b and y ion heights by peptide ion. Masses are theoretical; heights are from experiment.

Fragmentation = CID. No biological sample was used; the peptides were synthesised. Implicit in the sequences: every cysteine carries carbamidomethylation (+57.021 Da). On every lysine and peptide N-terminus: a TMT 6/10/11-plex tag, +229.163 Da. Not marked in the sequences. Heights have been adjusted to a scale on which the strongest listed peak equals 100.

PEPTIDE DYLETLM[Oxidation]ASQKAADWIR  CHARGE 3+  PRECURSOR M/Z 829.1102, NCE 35
474.282[75.0] <y3>,
750.387[12.5] <b4>,
1006.524[100.0] <b14²⁺>,
1071.067[12.5] <y16²⁺>

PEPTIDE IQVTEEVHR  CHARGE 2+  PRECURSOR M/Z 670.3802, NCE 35
312.178[8.0] <y2>,
343.254[43.0] <b1>,
411.246[60.0] <y3>,
471.313[46.0] <b2>,
540.289[57.0] <y4>,
570.381[30.0] <b3>,
583.324[21.0] <b8²⁺>,
671.429[1.0] <b4>,
770.379[36.0] <y6>,
800.472[53.0] <b5>,
869.448[32.0] <y7>,
929.514[100.0] <b6>,
997.506[85.0] <y8>,
1028.583[81.0] <b7>,
1165.641[54.0] <b8>

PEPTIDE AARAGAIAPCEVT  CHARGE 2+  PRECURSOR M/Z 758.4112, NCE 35
301.207[2.0] <b1>,
364.224[1.0] <b6²⁺>,
372.244[2.0] <b2>,
420.766[2.0] <b7²⁺>,
456.285[3.0] <b8²⁺>,
504.811[2.0] <b9²⁺>,
508.207[1.0] <y4>,
572.793[2.0] <y11²⁺>,
584.827[8.0] <b10²⁺>,
599.383[4.0] <b4>,
605.260[13.0] <y5>,
649.348[100.0] <b11²⁺>,
656.404[2.0] <b5>,
676.297[8.0] <y6>,
698.882[63.0] <b12²⁺>,
727.441[23.0] <b6>,
840.525[12.0] <b7>,
911.562[35.0] <b8>,
1144.578[1.0] <y11>,
1168.646[2.0] <b10>,
1215.615[2.0] <y12>,
1297.688[3.0] <b11>

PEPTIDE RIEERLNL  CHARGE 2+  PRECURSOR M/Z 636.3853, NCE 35
379.224[1.1] <b4²⁺>,
386.271[7.5] <b1>,
387.211[2.1] <y6²⁺>,
443.753[2.1] <y7²⁺>,
457.274[11.8] <b5²⁺>,
499.355[4.3] <b2>,
513.817[9.7] <b6²⁺>,
515.330[14.0] <y4>,
628.398[100.0] <b3>,
644.373[23.7] <y5>,
757.441[10.8] <b4>,
773.415[3.2] <y6>,
886.499[10.8] <y7>

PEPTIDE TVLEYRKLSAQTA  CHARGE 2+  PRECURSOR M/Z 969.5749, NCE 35
331.218[5.0] <b1>,
430.286[8.0] <b2>,
474.290[1.0] <y7²⁺>,
543.370[10.0] <b3>,
552.340[2.0] <y8²⁺>,
633.872[19.0] <y9²⁺>,
672.413[21.0] <b4>,
674.921[8.0] <b7²⁺>,
698.393[4.0] <y10²⁺>,
731.463[20.0] <b8²⁺>,
754.935[4.0] <y11²⁺>,
774.979[26.0] <b9²⁺>,
804.470[9.0] <y12²⁺>,
810.498[32.0] <b10²⁺>,
835.476[6.0] <b5>,
874.527[40.0] <b11²⁺>,
925.051[100.0] <b12²⁺>,
947.572[61.0] <y7>,
991.577[4.0] <b6>,
1103.673[4.0] <y8>,
1266.737[20.0] <y9>,
1348.835[1.0] <b7>,
1395.779[5.0] <y10>,
1461.919[2.0] <b8>,
1508.863[6.0] <y11>,
1548.951[2.0] <b9>,
1607.932[5.0] <y12>,
1619.989[2.0] <b10>,
1748.047[1.0] <b11>

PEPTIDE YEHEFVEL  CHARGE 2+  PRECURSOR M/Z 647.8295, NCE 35
261.145[3.0] <y2>,
360.213[3.0] <y3>,
394.692[47.0] <b4²⁺>,
468.227[72.0] <b5²⁺>,
507.281[3.0] <y4>,
517.761[59.0] <b6²⁺>,
522.276[5.0] <b2>,
582.282[100.0] <b7²⁺>,
636.324[1.0] <y5>,
659.335[12.0] <b3>,
773.383[1.0] <y6>,
788.378[21.0] <b4>,
935.446[17.0] <b5>,
1034.514[16.0] <b6>

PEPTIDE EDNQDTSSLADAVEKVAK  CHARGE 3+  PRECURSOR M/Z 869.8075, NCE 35
359.213[5.0] <b1>,
376.276[14.0] <y1>,
447.313[17.0] <y2>,
452.323[14.0] <y4²⁺>,
474.240[22.0] <b2>,
516.845[5.0] <y5²⁺>,
546.381[9.0] <y3>,
566.379[6.0] <y6²⁺>,
588.283[4.0] <b3>,
601.897[100.0] <y7²⁺>,
659.411[6.0] <y8²⁺>,
694.929[3.0] <y9²⁺>,
716.341[4.0] <b4>,
751.471[5.0] <y10²⁺>,
794.987[4.0] <y11²⁺>,
831.368[28.0] <b5>,
838.503[51.0] <y12²⁺>,
889.027[17.0] <y13²⁺>,
903.639[8.0] <y4>,
932.416[4.0] <b6>,
946.541[8.0] <y14²⁺>,
1010.570[6.0] <y15²⁺>,
1019.448[4.0] <b7>,
1031.521[17.0] <b15²⁺>,
1032.682[20.0] <y5>,
1067.591[39.0] <y16²⁺>,
1081.055[18.0] <b16²⁺>,
1106.480[4.0] <b8>,
1116.573[24.0] <b17²⁺>,
1125.105[11.0] <y17²⁺>,
1131.750[6.0] <y6>,
1202.787[6.0] <y7>,
1219.564[6.0] <b9>,
1290.601[4.0] <b10>,
1317.814[3.0] <y8>,
1388.851[4.0] <y9>,
1405.628[26.0] <b11>,
1476.665[2.0] <b12>,
1704.776[4.0] <b14>

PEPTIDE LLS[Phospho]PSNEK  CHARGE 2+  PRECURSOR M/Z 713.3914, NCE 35
343.254[10.1] <b1>,
376.276[11.1] <y1>,
456.338[10.1] <b2>,
505.318[6.1] <y2>,
619.361[23.2] <y3>,
623.337[3.0] <b3>,
706.393[2.0] <y4>,
803.446[100.0] <y5>,
921.464[2.0] <b6>,
970.444[5.0] <y6>,
1050.507[5.0] <b7>,
1083.528[3.0] <y7>

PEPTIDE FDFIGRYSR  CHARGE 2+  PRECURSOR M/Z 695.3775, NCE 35
262.151[2.0] <y2>,
377.239[7.0] <b1>,
425.214[7.0] <y3>,
449.748[18.0] <y7²⁺>,
483.274[9.0] <b6²⁺>,
492.266[100.0] <b2>,
507.262[6.0] <y8²⁺>,
564.806[5.0] <b7²⁺>,
581.315[4.0] <y4>,
608.322[34.0] <b8²⁺>,
638.337[10.0] <y5>,
639.334[14.0] <b3>,
751.421[3.0] <y6>,
752.418[11.0] <b4>,
809.440[4.0] <b5>,
898.489[67.0] <y7>,
965.541[4.0] <b6>,
1013.516[5.0] <y8>,
1128.604[2.0] <b7>,
1215.636[14.0] <b8>

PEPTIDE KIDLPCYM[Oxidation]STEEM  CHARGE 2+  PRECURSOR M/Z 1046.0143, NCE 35
408.144[7.0] <y3>,
587.428[10.0] <b1>,
593.357[5.0] <b6²⁺>,
674.889[11.0] <b7²⁺>,
700.512[7.0] <b2>,
743.259[2.0] <y6>,
748.406[15.0] <b8²⁺>,
791.922[10.0] <b9²⁺>,
815.539[100.0] <b3>,
842.446[5.0] <b10²⁺>,
906.322[2.0] <y7>,
906.967[33.0] <b11²⁺>,
928.623[49.0] <b4>,
971.489[31.0] <b12²⁺>,
1025.676[1.0] <b5>,
1163.405[19.0] <y9>,
1185.707[6.0] <b6>,
1276.489[23.0] <y10>,
1348.770[9.0] <b7>,
1495.805[3.0] <b8>

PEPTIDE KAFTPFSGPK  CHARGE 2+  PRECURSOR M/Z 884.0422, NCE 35
376.276[7.0] <y1>,
473.328[19.0] <y2>,
530.350[21.0] <y3>,
575.855[2.0] <b6²⁺>,
587.428[35.0] <b1>,
617.382[22.0] <y4>,
619.371[1.0] <b7²⁺>,
647.882[4.0] <b8²⁺>,
658.465[19.0] <b2>,
696.408[2.0] <b9²⁺>,
764.450[5.0] <y5>,
805.534[63.0] <b3>,
861.503[100.0] <y6>,
906.581[36.0] <b4>,
962.551[17.0] <y7>,
1003.634[1.0] <b5>,
1109.619[20.0] <y8>,
1150.703[14.0] <b6>,
1180.656[34.0] <y9>,
1237.734[14.0] <b7>,
1294.756[17.0] <b8>,
1391.809[2.0] <b9>

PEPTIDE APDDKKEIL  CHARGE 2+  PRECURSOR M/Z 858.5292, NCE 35
301.207[16.0] <b1>,
493.290[1.0] <b5²⁺>,
513.287[37.0] <b3>,
544.876[50.0] <y5²⁺>,
602.389[31.0] <y6²⁺>,
628.314[72.0] <b4>,
659.903[1.0] <y7²⁺>,
671.919[16.0] <b6²⁺>,
708.429[89.0] <y8²⁺>,
731.486[4.0] <y4>,
736.440[100.0] <b7²⁺>,
792.982[69.0] <b8²⁺>,
985.572[2.0] <b5>,
1088.744[75.0] <y5>,
1203.771[40.0] <y6>,
1318.798[2.0] <y7>,
1415.851[36.0] <y8>

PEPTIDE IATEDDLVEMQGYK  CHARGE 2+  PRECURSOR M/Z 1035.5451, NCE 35
343.254[14.0] <b1>,
376.276[12.0] <y1>,
414.291[15.0] <b2>,
515.339[10.0] <b3>,
539.339[7.0] <y2>,
596.361[25.0] <y3>,
644.382[11.0] <b4>,
724.419[15.0] <y4>,
759.409[58.0] <b5>,
855.460[45.0] <y5>,
874.436[100.0] <b6>,
984.502[43.0] <y6>,
987.520[36.0] <b7>,
1083.571[18.0] <y7>,
1086.588[36.0] <b8>,
1196.655[78.0] <y8>,
1215.631[33.0] <b9>,
1311.682[55.0] <y9>,
1346.671[14.0] <b10>,
1426.708[23.0] <y10>,
1474.730[20.0] <b11>,
1531.751[6.0] <b12>,
1555.751[6.0] <y11>,
1656.799[14.0] <y12>,
1694.814[13.0] <b13>,
1727.836[24.0] <y13>

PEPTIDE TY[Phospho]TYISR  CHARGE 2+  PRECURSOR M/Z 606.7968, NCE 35
175.119[21.0] <y1>,
262.151[44.0] <y2>,
331.218[5.0] <b1>,
375.235[16.0] <y3>,
538.298[10.0] <y4>,
574.248[17.0] <b2>,
639.346[6.0] <y5>,
675.295[11.0] <b3>,
838.359[46.0] <b4>,
882.376[8.0] <y6>,
951.443[100.0] <b5>,
1038.475[50.0] <b6>